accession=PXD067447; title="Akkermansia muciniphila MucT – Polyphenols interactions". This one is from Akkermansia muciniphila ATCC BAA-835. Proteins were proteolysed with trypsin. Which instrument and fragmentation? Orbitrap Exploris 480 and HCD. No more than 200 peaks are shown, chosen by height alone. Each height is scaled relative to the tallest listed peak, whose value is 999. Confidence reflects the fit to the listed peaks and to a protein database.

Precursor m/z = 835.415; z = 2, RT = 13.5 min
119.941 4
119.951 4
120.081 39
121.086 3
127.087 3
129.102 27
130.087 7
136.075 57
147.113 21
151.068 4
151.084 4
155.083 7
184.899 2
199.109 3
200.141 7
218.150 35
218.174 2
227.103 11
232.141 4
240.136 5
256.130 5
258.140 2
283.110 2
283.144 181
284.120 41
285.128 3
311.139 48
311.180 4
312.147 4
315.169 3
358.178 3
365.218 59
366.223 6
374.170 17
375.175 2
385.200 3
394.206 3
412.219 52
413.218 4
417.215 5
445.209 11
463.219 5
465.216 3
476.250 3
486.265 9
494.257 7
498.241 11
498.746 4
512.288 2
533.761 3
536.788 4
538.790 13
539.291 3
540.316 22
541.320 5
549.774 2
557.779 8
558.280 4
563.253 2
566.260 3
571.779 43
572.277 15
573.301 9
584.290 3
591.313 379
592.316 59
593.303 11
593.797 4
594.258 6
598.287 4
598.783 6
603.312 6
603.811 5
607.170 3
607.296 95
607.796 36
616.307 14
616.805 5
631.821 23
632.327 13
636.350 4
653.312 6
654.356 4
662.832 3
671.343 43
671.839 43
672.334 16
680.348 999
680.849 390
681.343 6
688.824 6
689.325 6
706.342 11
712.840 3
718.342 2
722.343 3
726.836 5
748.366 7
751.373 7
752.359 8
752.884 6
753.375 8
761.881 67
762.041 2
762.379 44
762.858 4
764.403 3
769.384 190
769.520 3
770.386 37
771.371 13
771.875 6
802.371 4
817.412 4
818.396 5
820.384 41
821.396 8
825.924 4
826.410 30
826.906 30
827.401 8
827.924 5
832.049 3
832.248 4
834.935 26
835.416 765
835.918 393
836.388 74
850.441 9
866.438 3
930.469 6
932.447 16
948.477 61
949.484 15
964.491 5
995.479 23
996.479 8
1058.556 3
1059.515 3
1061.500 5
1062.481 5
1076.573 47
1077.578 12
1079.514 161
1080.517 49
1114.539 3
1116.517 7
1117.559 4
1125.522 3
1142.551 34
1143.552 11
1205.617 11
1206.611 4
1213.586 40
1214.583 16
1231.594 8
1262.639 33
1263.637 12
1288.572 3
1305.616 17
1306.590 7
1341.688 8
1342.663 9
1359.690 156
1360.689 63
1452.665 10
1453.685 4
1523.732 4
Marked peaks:
ion	m/z
immonium F	120.081
immonium F iso1	121.086
internal-PG-CO	127.087
y1-H2O	129.102
y1-NH3	130.087
immonium Y	136.075
y1	147.113
internal-PG	155.083
internal-PE-CO	199.109
y2-H2O	200.141
y2	218.150
internal-PE	227.103
a2	283.144
b2	311.139
y3	365.218
y3 iso1	366.223
internal-PEF	374.170
internal-PEF iso1	375.175
internal-PGEK	412.219
internal-PGEK iso1	413.218
b7-NH3^2	417.215
internal-PEFA	445.209
b4	465.216
y4-H2O	476.250
internal-KKND	486.265
y4	494.257
y9^2	538.790
y9^2 iso1	539.291
internal-PGEKK	540.316
internal-PGEKK iso1	541.320
a5	566.260
y5-H2O	573.301
y5	591.313
y5 iso1	592.316
b5	594.258
y10^2	603.312
y10^2 iso1	603.811
y11^2	631.821
y11^2 iso1	632.327
b11^2	653.312
internal-PGEKKN	654.356
y12-H2O^2	671.343
y12-NH3^2	671.839
y12^2	680.348
y12^2 iso1	680.849
y6	706.342
b12^2	726.836
y13^2	761.881
y13^2 iso1	762.379
y7-H2O	802.371
y7	820.384
prec-H2O^2	826.410
prec-H2O^2 iso1	826.906
prec-H2O^2 iso2	827.401
prec^2	835.416
prec^2 iso1	835.918
b7	850.441
y8-H2O	930.469
y8	948.477
y8 iso1	949.484
b8	964.491
y9-H2O	1058.556
b9-H2O	1061.500
b9-NH3	1062.481
y9	1076.573
y9 iso1	1077.578
b9	1079.514
b9 iso1	1080.517
y10	1205.617
y10 iso1	1206.611
y11	1262.639
y11 iso1	1263.637
b11-NH3	1288.572
b11	1305.616
y12-H2O	1341.688
y12-NH3	1342.663
y12	1359.690
y12 iso1	1360.689
Possible sequences: {"FYPGEKKNDPEFAK": "almost certain"}
PTMs: none; Formula: C78H112N18O23; Calculated monoisotopic mass: 1668.8148 Da; Intensity explained: 82%; Bonds covered: 13 of 13; From protein: Phosphoglycerate kinase (pgk, B2UKW8); Position in protein: 119-132; Order not fixed by the main ion series: none